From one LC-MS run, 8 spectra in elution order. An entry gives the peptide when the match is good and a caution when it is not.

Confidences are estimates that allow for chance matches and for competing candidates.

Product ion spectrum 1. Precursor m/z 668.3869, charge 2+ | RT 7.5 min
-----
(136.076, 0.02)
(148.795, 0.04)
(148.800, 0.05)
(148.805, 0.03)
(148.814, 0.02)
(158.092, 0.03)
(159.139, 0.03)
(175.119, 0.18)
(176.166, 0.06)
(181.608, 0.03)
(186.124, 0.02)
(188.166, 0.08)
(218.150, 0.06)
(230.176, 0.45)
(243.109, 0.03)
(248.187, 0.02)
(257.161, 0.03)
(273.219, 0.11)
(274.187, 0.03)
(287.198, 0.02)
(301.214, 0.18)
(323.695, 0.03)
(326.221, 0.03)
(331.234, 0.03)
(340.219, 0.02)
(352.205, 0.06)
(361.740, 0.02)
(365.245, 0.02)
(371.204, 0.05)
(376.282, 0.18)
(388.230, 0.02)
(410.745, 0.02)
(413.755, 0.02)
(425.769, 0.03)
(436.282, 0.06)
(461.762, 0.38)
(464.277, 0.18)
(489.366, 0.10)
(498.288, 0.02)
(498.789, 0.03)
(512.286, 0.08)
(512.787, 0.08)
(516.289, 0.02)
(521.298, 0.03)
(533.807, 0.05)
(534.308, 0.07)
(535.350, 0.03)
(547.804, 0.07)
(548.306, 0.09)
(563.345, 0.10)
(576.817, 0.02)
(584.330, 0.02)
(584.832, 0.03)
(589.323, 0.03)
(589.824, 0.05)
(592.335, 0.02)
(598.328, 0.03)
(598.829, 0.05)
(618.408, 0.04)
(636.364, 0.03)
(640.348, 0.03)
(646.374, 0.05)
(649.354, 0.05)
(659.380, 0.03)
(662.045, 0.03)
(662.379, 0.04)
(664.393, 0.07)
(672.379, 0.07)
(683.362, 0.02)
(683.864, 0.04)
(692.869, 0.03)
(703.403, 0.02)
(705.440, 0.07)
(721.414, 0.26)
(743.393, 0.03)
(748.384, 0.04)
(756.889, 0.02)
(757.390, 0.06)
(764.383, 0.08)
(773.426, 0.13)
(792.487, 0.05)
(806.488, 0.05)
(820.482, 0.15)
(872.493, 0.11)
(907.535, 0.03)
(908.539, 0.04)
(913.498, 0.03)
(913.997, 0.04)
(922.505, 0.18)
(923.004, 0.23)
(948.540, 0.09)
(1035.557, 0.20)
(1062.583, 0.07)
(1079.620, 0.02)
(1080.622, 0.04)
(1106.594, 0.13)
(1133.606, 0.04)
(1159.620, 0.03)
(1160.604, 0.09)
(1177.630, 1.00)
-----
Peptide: (tmt)-AYVTGVQNVR [99%]
Annotated peaks:
m/z 175.119: y(1)
m/z 274.187: y(2)
m/z 388.230: y(3)
m/z 516.289: y(4)
m/z 672.379: y(6)
m/z 773.426: y(7)
m/z 872.493: y(8)
m/z 1035.557: y(9)
m/z 464.277: b(2)
m/z 563.345: b(3)
m/z 664.393: b(4)
m/z 721.414: b(5)
m/z 820.482: b(6)
m/z 948.540: b(7)
m/z 1062.583: b(8)
m/z 158.092: y(1)-NH3
m/z 257.161: y(2)-NH3
m/z 371.204: y(3)-NH3
m/z 598.328: y(5)-NH3
m/z 646.374: b(4)-H2O
m/z 703.403: b(5)-H2O
m/z 436.282: a(2)
m/z 535.350: a(3)
m/z 792.487: a(6)
m/z 659.380: precursor-H2O 2+
m/z 136.076: immonium Y

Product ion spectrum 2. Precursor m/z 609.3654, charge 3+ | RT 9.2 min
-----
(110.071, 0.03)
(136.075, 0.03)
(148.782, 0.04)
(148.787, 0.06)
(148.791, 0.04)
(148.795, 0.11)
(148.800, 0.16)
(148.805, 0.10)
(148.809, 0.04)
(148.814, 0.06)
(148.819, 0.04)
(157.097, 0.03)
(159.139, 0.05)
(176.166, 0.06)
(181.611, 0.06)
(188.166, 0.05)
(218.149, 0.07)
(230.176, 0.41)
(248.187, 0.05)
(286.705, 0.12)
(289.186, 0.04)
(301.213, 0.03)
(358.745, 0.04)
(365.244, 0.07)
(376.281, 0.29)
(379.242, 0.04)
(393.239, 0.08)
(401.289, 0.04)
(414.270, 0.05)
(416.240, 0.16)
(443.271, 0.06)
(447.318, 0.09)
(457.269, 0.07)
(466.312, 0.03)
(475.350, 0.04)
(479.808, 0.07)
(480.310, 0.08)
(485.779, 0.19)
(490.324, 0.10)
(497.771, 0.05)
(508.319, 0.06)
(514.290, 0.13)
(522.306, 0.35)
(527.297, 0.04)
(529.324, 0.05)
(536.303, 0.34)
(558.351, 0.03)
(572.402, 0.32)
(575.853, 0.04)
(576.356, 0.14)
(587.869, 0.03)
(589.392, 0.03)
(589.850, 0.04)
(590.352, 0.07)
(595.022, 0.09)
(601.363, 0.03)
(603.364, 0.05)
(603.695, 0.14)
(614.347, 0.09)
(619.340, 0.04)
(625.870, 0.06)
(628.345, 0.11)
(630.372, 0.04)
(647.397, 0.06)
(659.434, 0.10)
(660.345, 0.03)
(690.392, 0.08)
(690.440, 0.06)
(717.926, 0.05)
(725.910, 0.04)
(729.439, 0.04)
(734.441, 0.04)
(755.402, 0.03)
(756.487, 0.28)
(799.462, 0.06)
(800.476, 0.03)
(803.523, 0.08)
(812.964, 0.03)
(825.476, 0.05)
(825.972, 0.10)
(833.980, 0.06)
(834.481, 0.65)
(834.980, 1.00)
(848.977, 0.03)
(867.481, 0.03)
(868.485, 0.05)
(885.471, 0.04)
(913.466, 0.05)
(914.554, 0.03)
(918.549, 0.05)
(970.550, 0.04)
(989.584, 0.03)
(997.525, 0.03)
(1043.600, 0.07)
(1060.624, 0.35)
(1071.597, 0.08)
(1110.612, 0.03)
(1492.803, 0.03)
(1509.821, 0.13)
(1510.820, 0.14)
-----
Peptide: (tmt)-EK(tmt)LEGYAEAK(tmt) via the M+1 peak [90%]
Annotated peaks:
m/z 376.281: y(1)
m/z 447.318: y(2)
m/z 576.356: y(3)
m/z 647.397: y(4)
m/z 867.481: y(6)
m/z 358.745: b(2) 2+
m/z 479.808: b(4) 2+
m/z 508.319: b(5) 2+
m/z 589.850: b(6) 2+
m/z 558.351: y(3)-H2O
m/z 630.372: y(4)-NH3
m/z 603.364: precursor-NH3 3+
m/z 136.075: immonium Y
m/z 480.310: b(4) 2+ M+1
m/z 590.352: b(6) 2+ M+1
m/z 603.695: precursor-NH3 3+ M+1
m/z 868.485: y(6) M+1

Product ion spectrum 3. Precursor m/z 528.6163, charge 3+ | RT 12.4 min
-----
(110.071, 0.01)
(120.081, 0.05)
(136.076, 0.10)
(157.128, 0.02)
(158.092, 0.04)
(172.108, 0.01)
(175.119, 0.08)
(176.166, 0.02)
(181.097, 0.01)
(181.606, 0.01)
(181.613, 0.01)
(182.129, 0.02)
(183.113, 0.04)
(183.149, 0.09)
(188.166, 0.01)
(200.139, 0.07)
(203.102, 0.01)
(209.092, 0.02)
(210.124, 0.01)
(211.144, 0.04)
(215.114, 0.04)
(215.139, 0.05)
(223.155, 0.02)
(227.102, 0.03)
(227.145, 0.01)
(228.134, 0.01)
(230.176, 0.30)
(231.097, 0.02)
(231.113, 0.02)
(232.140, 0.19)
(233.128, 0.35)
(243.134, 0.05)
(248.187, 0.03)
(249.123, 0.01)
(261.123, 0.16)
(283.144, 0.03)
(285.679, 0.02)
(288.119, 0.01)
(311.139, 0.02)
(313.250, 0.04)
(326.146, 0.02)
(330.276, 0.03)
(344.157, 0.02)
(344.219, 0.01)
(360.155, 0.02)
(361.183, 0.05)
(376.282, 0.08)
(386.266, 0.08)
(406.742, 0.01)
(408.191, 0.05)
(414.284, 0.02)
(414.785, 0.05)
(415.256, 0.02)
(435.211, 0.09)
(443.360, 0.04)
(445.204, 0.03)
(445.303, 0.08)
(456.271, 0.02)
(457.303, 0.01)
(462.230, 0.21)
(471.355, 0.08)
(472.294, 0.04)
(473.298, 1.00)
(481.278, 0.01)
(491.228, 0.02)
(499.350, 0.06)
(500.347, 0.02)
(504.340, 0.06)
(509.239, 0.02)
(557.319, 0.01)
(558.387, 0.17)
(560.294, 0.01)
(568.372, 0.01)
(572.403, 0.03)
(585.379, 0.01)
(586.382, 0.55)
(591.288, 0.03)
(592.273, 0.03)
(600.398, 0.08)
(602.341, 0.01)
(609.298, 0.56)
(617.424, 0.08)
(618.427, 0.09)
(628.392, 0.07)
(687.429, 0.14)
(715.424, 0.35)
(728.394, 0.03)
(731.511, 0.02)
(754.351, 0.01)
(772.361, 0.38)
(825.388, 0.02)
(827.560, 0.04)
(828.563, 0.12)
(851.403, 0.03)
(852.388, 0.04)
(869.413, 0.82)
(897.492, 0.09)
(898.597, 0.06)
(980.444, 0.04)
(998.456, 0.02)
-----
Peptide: DK(tmt)LEPYFTEGR [99%]
Annotated peaks:
m/z 175.119: y(1)
m/z 232.140: y(2)
m/z 361.183: y(3)
m/z 181.097: y(3) 2+
m/z 462.230: y(4)
m/z 609.298: y(5)
m/z 772.361: y(6)
m/z 869.413: y(7)
m/z 435.211: y(7) 2+
m/z 998.456: y(8)
m/z 586.382: b(3)
m/z 715.424: b(4)
m/z 406.742: b(5) 2+
m/z 158.092: y(1)-NH3
m/z 215.114: y(2)-NH3
m/z 344.157: y(3)-NH3
m/z 445.204: y(4)-NH3
m/z 591.288: y(5)-H2O
m/z 592.273: y(5)-NH3
m/z 754.351: y(6)-H2O
m/z 851.403: y(7)-H2O
m/z 852.388: y(7)-NH3
m/z 980.444: y(8)-H2O
m/z 203.102: internal TE-CO
m/z 209.092: internal EP-H2O
m/z 215.139: internal LE-CO
m/z 227.102: internal EP
m/z 231.097: internal TE
m/z 231.113: internal FT-H2O
m/z 233.128: internal PY-CO
m/z 243.134: internal LE
m/z 249.123: internal FT
m/z 261.123: internal PY
m/z 283.144: internal YF-CO
m/z 288.119: internal TEG
m/z 311.139: internal YF
m/z 408.191: internal PYF
m/z 509.239: internal PYFT
m/z 120.081: immonium F
m/z 136.076: immonium Y

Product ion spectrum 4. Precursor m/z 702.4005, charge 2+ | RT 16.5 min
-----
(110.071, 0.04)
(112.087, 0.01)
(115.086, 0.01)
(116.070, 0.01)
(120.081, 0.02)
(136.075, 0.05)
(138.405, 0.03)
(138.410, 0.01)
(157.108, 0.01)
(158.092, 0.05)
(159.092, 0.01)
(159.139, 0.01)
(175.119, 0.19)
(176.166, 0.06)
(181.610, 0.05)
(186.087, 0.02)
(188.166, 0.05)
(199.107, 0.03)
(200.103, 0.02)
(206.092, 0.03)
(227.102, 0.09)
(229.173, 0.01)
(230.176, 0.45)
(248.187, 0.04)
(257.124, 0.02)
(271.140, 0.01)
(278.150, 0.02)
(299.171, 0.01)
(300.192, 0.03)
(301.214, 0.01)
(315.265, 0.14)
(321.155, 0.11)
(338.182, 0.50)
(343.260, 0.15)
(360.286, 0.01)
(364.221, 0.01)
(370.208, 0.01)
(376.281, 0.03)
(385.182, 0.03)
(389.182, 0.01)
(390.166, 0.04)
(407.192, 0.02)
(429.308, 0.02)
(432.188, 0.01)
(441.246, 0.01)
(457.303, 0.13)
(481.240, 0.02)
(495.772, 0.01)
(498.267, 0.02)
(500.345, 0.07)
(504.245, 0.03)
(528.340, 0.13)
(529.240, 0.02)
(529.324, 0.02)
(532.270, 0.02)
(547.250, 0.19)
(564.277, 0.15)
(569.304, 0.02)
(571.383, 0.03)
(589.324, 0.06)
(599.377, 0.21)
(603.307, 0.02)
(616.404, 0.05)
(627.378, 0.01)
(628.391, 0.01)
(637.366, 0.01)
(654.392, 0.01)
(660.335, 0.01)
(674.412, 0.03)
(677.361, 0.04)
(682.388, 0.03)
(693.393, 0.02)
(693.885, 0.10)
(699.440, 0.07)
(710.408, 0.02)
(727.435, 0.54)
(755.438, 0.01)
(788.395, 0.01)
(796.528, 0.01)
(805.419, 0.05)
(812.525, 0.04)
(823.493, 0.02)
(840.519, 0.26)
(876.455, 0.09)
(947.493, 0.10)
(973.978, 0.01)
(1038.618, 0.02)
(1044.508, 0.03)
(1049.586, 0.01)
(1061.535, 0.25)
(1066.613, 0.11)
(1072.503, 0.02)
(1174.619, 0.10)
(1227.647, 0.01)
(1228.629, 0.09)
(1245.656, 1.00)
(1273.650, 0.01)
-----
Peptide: (tmt)-LNAAQIPEYR [99%]
Annotated peaks:
m/z 175.119: y(1)
m/z 338.182: y(2)
m/z 564.277: y(4)
m/z 677.361: y(5)
m/z 805.419: y(6)
m/z 876.455: y(7)
m/z 947.493: y(8)
m/z 1061.535: y(9)
m/z 727.435: b(5)
m/z 840.519: b(6)
m/z 1066.613: b(8)
m/z 157.108: y(1)-H2O
m/z 158.092: y(1)-NH3
m/z 321.155: y(2)-NH3
m/z 547.250: y(4)-NH3
m/z 660.335: y(5)-NH3
m/z 788.395: y(6)-NH3
m/z 1044.508: y(9)-NH3
m/z 710.408: b(5)-NH3
m/z 823.493: b(6)-NH3
m/z 1049.586: b(8)-NH3
m/z 1038.618: a(8)
m/z 693.393: precursor-H2O 2+
m/z 693.885: precursor-NH3 2+
m/z 186.087: internal NA
m/z 199.107: internal PE-CO
m/z 200.103: internal AQ
m/z 227.102: internal PE
m/z 257.124: internal NAA
m/z 271.140: internal AAQ
m/z 385.182: internal NAAQ
m/z 390.166: internal PEY
m/z 112.087: immonium R-NH3
m/z 136.075: immonium Y

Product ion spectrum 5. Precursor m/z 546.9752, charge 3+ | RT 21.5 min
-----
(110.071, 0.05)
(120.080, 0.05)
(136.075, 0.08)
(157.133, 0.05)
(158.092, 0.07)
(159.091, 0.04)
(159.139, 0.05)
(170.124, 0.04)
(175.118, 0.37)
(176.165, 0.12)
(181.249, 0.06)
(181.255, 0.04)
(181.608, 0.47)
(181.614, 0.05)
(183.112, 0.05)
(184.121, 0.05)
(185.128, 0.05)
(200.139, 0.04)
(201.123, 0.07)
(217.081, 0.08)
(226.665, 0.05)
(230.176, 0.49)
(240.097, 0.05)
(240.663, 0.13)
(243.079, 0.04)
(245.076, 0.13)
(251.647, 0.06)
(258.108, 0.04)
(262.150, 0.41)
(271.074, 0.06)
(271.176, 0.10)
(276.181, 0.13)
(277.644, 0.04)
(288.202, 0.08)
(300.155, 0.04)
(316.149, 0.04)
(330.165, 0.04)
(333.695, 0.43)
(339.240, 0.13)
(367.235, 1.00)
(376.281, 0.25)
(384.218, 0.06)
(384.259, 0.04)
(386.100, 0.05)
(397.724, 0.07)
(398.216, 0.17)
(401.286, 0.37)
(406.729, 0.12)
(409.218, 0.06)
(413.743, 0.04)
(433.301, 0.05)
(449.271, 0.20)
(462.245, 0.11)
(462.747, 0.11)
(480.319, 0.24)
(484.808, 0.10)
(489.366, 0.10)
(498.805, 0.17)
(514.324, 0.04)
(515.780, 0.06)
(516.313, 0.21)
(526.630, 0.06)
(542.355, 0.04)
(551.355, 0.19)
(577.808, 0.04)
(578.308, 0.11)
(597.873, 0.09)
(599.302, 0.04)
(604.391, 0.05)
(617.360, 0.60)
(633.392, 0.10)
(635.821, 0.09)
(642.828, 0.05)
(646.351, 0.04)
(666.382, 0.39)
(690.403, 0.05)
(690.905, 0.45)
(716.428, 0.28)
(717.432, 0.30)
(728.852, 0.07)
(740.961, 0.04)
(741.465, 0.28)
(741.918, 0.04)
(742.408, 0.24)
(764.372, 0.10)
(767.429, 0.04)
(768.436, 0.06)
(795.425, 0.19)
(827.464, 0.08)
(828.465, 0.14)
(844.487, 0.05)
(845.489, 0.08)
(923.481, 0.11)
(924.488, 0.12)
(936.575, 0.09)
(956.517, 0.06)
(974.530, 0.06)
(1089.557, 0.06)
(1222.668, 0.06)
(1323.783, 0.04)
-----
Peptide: (tmt)-HIADEQVTDILR [99%]
Annotated peaks:
m/z 175.118: y(1)
m/z 288.202: y(2)
m/z 401.286: y(3)
m/z 516.313: y(4)
m/z 617.360: y(5)
m/z 716.428: y(6)
m/z 844.487: y(7)
m/z 367.235: b(1)
m/z 184.121: b(1) 2+
m/z 480.319: b(2)
m/z 240.663: b(2) 2+
m/z 551.355: b(3)
m/z 276.181: b(3) 2+
m/z 666.382: b(4)
m/z 333.695: b(4) 2+
m/z 795.425: b(5)
m/z 398.216: b(5) 2+
m/z 923.481: b(6)
m/z 462.245: b(6) 2+
m/z 158.092: y(1)-NH3
m/z 271.176: y(2)-NH3
m/z 384.259: y(3)-NH3
m/z 827.464: y(7)-NH3
m/z 413.743: y(7)-H2O 2+
m/z 956.517: y(8)-NH3
m/z 339.240: a(1)
m/z 767.429: a(5)
m/z 157.133: internal IA-CO
m/z 183.112: internal VT-H2O
m/z 185.128: internal IA
m/z 201.123: internal VT
m/z 217.081: internal TD
m/z 240.097: internal EQ-H2O
m/z 245.076: internal DE
m/z 258.108: internal EQ
m/z 300.155: internal IAD
m/z 110.071: immonium H
m/z 462.747: b(6) 2+ M+1
m/z 924.488: b(6) M+1

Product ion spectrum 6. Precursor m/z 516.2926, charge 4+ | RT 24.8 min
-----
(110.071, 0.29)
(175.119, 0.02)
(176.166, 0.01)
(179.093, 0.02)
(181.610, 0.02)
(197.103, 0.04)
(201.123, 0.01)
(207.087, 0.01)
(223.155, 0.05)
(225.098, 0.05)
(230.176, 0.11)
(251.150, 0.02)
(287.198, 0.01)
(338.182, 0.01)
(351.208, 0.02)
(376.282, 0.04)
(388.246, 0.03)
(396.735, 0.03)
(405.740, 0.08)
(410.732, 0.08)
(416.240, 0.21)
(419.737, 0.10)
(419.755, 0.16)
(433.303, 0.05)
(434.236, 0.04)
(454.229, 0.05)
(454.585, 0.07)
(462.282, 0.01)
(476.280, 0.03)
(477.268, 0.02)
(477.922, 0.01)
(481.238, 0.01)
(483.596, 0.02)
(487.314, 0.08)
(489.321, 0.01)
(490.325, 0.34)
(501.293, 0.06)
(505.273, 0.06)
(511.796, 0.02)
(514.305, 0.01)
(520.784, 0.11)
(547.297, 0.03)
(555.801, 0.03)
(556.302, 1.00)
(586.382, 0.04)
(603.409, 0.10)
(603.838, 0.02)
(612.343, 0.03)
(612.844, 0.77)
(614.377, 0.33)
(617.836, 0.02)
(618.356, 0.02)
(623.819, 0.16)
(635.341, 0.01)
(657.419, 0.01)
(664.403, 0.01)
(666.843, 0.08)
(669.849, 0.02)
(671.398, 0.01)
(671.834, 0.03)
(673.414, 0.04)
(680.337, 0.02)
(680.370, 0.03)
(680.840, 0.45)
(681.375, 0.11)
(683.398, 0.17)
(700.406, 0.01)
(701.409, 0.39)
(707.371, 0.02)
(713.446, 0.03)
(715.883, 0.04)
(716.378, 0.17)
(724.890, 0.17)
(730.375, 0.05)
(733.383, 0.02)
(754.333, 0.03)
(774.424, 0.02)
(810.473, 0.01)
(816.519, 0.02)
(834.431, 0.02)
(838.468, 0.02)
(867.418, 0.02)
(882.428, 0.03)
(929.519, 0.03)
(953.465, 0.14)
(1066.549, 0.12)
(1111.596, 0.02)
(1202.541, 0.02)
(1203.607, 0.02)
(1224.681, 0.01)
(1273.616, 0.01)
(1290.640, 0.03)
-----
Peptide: (tmt)-GEVVSHIASDNVLGGK(tmt) with a sodium ion in place of a proton (+21.982 Da); the site is not settled [90%]
Annotated peaks:
m/z 376.282: y(1)
m/z 433.303: y(2)
m/z 490.325: y(3)
m/z 603.409: y(4)
m/z 816.519: y(6)
m/z 477.268: y(7) 2+
m/z 520.784: y(8) 2+
m/z 1111.596: y(9)
m/z 556.302: y(9) 2+
m/z 1224.681: y(10)
m/z 612.844: y(10) 2+
m/z 681.375: y(11) 2+
m/z 454.585: y(11) 3+
m/z 724.890: y(12) 2+
m/z 483.596: y(12) 3+
m/z 774.424: y(13) 2+
m/z 416.240: b(2)
m/z 614.377: b(4)
m/z 701.409: b(5)
m/z 838.468: b(6)
m/z 419.737: b(6) 2+
m/z 476.280: b(7) 2+
m/z 511.796: b(8) 2+
m/z 623.819: b(10) 2+
m/z 680.840: b(11) 2+
m/z 730.375: b(12) 2+
m/z 586.382: y(4)-NH3
m/z 547.297: y(9)-H2O 2+
m/z 603.838: y(10)-H2O 2+
m/z 715.883: y(12)-H2O 2+
m/z 716.378: y(12)-NH3 2+
m/z 683.398: b(5)-H2O
m/z 410.732: b(6)-H2O 2+
m/z 671.834: b(11)-H2O 2+
m/z 388.246: a(2)
m/z 487.314: a(3)
m/z 673.414: a(5)
m/z 810.473: a(6)
m/z 197.103: internal SH-CO
m/z 207.087: internal SH-H2O
m/z 223.155: internal HI-CO
m/z 225.098: internal SH
m/z 251.150: internal HI
m/z 338.182: internal SHI
m/z 110.071: immonium H

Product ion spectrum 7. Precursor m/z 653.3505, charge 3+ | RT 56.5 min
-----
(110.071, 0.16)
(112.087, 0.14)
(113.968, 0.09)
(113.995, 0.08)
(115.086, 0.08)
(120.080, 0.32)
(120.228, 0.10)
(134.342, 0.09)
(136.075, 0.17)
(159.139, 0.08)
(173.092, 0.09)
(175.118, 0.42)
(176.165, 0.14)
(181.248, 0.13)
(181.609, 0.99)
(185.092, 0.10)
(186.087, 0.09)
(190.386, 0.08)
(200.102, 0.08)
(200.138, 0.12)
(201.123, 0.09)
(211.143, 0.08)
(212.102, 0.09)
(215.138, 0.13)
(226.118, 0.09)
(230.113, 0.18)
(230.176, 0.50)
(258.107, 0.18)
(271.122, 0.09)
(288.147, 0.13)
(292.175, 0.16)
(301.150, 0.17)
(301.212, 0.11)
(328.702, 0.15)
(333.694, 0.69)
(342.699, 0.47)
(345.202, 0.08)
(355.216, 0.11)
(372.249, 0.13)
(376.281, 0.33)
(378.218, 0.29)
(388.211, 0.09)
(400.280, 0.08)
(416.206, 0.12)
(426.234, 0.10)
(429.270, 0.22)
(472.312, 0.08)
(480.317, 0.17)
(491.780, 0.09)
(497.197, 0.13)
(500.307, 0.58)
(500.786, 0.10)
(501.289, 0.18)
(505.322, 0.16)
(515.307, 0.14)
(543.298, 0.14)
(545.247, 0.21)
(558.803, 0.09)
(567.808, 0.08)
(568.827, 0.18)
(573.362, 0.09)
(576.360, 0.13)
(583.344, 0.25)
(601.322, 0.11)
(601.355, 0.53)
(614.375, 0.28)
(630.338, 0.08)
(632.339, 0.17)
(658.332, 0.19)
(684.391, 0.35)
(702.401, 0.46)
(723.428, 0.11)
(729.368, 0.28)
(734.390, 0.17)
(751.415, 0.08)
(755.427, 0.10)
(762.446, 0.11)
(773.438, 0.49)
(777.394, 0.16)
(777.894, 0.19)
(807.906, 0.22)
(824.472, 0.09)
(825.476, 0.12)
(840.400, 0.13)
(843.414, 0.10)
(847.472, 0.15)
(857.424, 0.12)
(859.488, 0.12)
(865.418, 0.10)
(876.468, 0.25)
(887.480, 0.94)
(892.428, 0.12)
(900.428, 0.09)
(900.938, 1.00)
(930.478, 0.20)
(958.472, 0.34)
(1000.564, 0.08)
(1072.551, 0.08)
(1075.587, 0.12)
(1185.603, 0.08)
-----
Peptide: no confident match

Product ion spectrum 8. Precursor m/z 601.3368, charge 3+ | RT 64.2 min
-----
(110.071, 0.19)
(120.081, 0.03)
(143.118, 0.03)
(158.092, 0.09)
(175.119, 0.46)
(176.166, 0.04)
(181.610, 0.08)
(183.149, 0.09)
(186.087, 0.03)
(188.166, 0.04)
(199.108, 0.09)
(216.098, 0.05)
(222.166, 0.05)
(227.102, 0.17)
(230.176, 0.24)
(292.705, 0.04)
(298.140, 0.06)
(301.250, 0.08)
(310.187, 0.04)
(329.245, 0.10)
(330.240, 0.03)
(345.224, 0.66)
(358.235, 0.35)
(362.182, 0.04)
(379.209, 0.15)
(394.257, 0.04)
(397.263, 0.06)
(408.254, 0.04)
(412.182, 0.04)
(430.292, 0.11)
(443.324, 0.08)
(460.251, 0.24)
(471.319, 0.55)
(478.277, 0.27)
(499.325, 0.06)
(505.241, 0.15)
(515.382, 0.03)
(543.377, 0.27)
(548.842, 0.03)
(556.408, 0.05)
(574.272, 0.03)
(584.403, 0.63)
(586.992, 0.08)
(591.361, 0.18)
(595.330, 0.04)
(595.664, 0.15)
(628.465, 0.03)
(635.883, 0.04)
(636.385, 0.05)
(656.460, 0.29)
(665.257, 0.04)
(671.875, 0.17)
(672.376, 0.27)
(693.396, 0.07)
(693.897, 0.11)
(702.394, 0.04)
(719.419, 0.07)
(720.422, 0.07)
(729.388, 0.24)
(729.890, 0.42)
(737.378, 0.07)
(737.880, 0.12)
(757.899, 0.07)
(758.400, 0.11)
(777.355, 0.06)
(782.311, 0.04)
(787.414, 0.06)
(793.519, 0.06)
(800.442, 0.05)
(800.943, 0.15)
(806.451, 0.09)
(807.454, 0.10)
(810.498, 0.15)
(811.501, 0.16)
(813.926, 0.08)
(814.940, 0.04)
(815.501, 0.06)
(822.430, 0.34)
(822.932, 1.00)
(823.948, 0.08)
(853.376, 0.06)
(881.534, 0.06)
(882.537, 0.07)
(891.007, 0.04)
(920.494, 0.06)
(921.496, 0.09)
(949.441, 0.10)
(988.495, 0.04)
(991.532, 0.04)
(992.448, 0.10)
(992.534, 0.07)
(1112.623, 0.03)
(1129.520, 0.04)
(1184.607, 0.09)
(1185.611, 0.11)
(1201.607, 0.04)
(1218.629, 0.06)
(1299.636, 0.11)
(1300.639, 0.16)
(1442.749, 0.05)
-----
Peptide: (tmt)-QILPEAN(deam)SQIVGFR [75%]; (tmt)-QILPEANSQIVGFR via the M+1 peak [10%]
A deamidated peptide is hard to tell from a heavier isotope of the unmodified one.
Annotated peaks, assuming the first:
m/z 175.119: y(1)
m/z 379.209: y(3)
m/z 478.277: y(4)
m/z 591.361: y(5)
m/z 719.419: y(6)
m/z 806.451: y(7)
m/z 921.496: y(8)
m/z 992.534: y(9)
m/z 1218.629: y(11)
m/z 358.235: b(1)
m/z 471.319: b(2)
m/z 584.403: b(3)
m/z 810.498: b(5)
m/z 881.534: b(6)
m/z 158.092: y(1)-NH3
m/z 362.182: y(3)-NH3
m/z 702.394: y(6)-NH3
m/z 1201.607: y(11)-NH3
m/z 330.240: a(1)
m/z 443.324: a(2)
m/z 556.408: a(3)
m/z 595.330: precursor-H2O 3+
m/z 595.664: precursor-NH3 3+
m/z 298.140: internal PEA
m/z 120.081: immonium F
m/z 811.501: b(5) M+1
m/z 882.537: b(6) M+1

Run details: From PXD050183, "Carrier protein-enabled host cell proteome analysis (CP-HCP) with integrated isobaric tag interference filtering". The specimen is from Escherichia coli. Experimental condition: strain: DH5-alpha; material: cell lysate digest; medium: LB broth. Cleaved with trypsin. MS2 spectra: HCD, acquired on Orbitrap Fusion.